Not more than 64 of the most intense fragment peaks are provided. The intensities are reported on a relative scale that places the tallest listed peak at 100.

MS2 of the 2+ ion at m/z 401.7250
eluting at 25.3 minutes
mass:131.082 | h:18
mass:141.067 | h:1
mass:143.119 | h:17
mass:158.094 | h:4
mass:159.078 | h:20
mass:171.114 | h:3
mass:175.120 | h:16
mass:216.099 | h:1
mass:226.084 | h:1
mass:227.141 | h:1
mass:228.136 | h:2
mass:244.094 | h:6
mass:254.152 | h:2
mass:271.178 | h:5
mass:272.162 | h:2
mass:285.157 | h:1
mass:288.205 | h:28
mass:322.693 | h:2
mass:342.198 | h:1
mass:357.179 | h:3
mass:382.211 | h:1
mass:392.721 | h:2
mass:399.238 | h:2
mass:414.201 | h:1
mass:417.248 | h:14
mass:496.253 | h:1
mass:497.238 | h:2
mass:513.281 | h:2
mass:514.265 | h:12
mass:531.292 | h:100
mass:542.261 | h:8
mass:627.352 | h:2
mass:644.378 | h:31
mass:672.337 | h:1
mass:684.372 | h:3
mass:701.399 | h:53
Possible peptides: {"TGINELR": 0.99}
Mods: none
Elemental formula: C33H59N11O12
Calculated monoisotopic mass: 801.4345 Da
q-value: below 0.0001
Protein match: Uncharacterized protein LOC113496134 (LOC113496134, A0A7E5VRY9)
Taxon: Trichoplusia ni
Order taken from the database: none
Peak assignments:
mz,ion
131.082,a2
141.067,b2-H2O
143.119,int(GI-CO)
158.094,y1-NH3
159.078,b2
171.114,int(GI)
175.120,y1
216.099,int(NE-CO)
226.084,int(NE-H2O)
228.136,int(IN)
244.094,int(NE)
254.152,b3-H2O
271.178,y2-NH3
272.162,b3
285.157,int(GIN)
288.205,y2
322.693,y5++
342.198,y6-H2O++
357.179,int(INE)
392.721,parent-H2O++
399.238,y3-H2O
414.201,int(GINE)
417.248,y3
497.238,b5-H2O
513.281,y4-H2O
514.265,y4-NH3
531.292,y4
627.352,y5-NH3
644.378,y5
684.372,y6-NH3
701.399,y6

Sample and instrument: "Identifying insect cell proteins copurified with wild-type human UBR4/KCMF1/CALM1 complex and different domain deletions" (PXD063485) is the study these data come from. Species: Trichoplusia ni. Experimental condition: strain: High Five cells; material: purified recombinant human UBR4/KCMF1/CALM1 complex with copurified insect proteins; extract: HisTrap affinity and size-exclusion purification. The peptides result from digestion with trypsin. Acquired on Orbitrap Exploris 480 with HCD.